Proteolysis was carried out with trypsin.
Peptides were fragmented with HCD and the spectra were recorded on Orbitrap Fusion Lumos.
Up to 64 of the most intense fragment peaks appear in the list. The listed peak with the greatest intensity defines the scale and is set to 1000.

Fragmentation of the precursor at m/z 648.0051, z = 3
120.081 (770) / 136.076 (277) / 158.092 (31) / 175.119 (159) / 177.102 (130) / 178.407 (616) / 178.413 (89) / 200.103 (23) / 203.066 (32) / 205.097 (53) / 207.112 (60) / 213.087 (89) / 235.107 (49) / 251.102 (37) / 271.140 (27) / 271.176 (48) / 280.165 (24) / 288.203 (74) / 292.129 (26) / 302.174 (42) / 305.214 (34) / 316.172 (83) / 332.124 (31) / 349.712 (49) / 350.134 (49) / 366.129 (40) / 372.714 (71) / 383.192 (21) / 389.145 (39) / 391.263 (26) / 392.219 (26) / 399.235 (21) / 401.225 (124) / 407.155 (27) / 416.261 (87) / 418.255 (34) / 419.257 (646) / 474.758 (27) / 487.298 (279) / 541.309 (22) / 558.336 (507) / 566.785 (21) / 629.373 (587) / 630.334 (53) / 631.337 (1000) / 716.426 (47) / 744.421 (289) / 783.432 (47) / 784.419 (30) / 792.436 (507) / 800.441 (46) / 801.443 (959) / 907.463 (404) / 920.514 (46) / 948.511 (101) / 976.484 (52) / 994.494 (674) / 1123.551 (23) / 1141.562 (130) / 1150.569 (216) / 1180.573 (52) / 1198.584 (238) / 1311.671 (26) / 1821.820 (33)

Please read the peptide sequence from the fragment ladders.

The neutral mass is 1940.993 Da for the 3+ precursor at m/z 648.0051.

y series from the C-terminal end, starting value H2O + H+ (19.018):
y1 175.119: +156.101 = R
y2 288.203: +113.084 = L/I
y3 416.261: +128.058 = Q
y4 487.298: +71.037 = A
y5 558.336: +71.038 = A
y6 629.373: +71.037 = A
y7 792.436: +163.063 = Y
y8 907.463: +115.027 = D
y9 994.494: +87.031 = S
y10 1141.562: +147.068 = F
y11 1198.584: +57.022 = G
y12 1311.671: +113.087 = L/I
Going from the last y ion to the whole peptide (MH+): 630.33 = possibly Y + Y, after taking off the terminal +304.21

b series | from N-terminus | start H+ (1.007):
b1 419.257: +418.250 = N with the terminal +304.21
b3 631.337: +212.080 = a gap that fits D + P (order open)
b4 744.421: +113.084 = L/I
b5 801.443: +57.022 = G
b6 948.511: +147.068 = F
b8 1150.569: +202.058 = a gap that fits A + M, or D + S (order open)

From these steps alone: (tmtpro)-N[212.080]LGFSDYAAAQLR. L stands for leucine or isoleucine, which have the same mass.

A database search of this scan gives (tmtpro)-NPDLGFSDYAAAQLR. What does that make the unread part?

The gap of 212.080 is PD, calculated 212.080.
Whole peptide: calculated 1940.992 Da, measured 1940.993.

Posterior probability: 0.99
Fragment matches: y1 175.119; y2 288.203; y3 416.261; y4 487.298; y5 558.336; y6 629.373; y7 792.436; y8 907.463; y9 994.494; y10 1141.562; y11 1198.584; y12 1311.671; b1 419.257; b3 631.337; b4 744.421; b5 801.443; b6 948.511; b8 1150.569; y1-NH3 158.092; y2-NH3 271.176; y3-NH3 399.235; y5-NH3 541.309; y9-H2O 976.484; y10-H2O 1123.551; y11-H2O 1180.573; b5-H2O 783.432; b5-NH3 784.419; a1 391.263; a4 716.426; a6 920.514; internal GF-CO 177.102; internal AQ 200.103; internal SD 203.066; internal GF 205.097; internal FS-CO 207.112; internal PD 213.087; internal FS 235.107; internal AAQ 271.140; internal GFS 292.129; internal FSD-H2O 332.124; internal FSD 350.134; internal SDY 366.129; internal PDLG 383.192; internal GFSD 407.155; Imm-F 120.081; Imm-Y 136.076; intact tag 305.214